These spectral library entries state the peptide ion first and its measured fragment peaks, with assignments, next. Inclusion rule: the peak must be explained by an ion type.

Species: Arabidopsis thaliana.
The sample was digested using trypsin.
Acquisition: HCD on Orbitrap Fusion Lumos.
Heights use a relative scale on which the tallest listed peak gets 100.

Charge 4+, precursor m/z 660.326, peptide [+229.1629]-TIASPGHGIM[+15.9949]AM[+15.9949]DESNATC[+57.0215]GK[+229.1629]
110.072 13 Imm-H
133.043 9 Imm-C(cam)
171.113 6 internal GI
230.171 40 tag ion
245.077 6 internal DE
297.168 16 y3^2+
331.218 7 b1
376.277 21 y1
433.299 100 y2
447.257 14 b7^2+
475.769 44 b8^2+
515.341 12 b3
532.311 22 b9^2+
593.330 80 y3
602.374 24 b4
605.829 26 b10^2+
641.347 41 b11^2+
694.378 42 y4
714.864 11 b12^2+
715.367 11 b12^2+ isotope
747.403 6 y5-H2O
756.448 26 b6
765.418 8 y5
772.379 22 b13^2+
836.898 11 b14^2+
893.506 13 b7
950.527 7 b8
1063.613 9 b9
Estimated probability: 99%

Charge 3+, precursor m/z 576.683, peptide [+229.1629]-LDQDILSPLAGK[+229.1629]
157.097 3 internal SP-CO
183.113 2 internal LS-H2O
183.149 24 internal PL-CO
185.092 4 internal SP
201.124 5 internal LS
211.144 14 internal PL
229.119 2 internal DI
230.171 9 tag ion
280.166 2 internal LSP-H2O
282.182 5 internal PLA
298.177 4 internal LSP
315.260 2 a1
343.255 4 b1
357.740 17 y5^2+
369.214 2 internal SPLA
376.277 13 y1
401.256 2 y6^2+
433.298 59 y2
458.282 11 b2
504.335 81 y3
586.341 7 b3
617.419 26 y4
701.368 100 b4
714.473 44 y5
786.457 6 a5
801.504 15 y6
814.452 60 b5
899.541 4 a6
914.588 3 y7
927.536 24 b6
986.573 5 a7
996.557 22 b7-H2O
1014.568 22 b7
Estimated probability: 99%

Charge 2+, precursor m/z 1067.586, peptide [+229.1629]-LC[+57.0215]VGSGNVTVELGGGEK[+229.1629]
230.170 100 tag ion
315.260 23 a1
343.255 36 b1
376.276 49 y1
475.291 11 a2
503.285 48 b2
562.341 14 y3
574.359 19 a3
602.354 28 b3
619.363 27 y4
659.376 15 b4
676.384 58 y5
718.413 8 a5
746.407 19 b5
789.468 42 y6
803.429 12 b6
900.499 11 y7-H2O
917.473 38 b7
918.508 40 y7
988.544 10 a8
1016.541 35 b8
1017.569 21 y8
1058.579 26 parent-H2O^2+
1099.580 6 b9-H2O
1117.588 35 b9
1118.623 44 y9
1188.669 7 a10
1198.653 11 b10-H2O
1216.659 19 b10
1217.688 14 y10
1345.698 39 b11
1388.756 9 y12
1458.783 15 b12
1475.787 8 y13
1515.791 7 b13
1532.810 28 y14
1631.879 10 y15
1791.899 13 y16
Estimated probability: 99%

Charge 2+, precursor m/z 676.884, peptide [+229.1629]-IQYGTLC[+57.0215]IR
133.043 9 Imm-C(cam)
175.119 34 y1
230.170 100 tag ion
271.177 6 y2-NH3
315.259 29 a1
343.254 43 b1
471.311 21 b2
634.372 9 b3
667.878 8 parent-H2O^2+
691.395 11 b4
719.384 15 y6
764.452 8 a5
792.445 18 b5
882.445 20 y7
905.524 20 b6
1010.505 34 y8
1065.556 26 b7
1178.631 10 b8
Estimated probability: 99%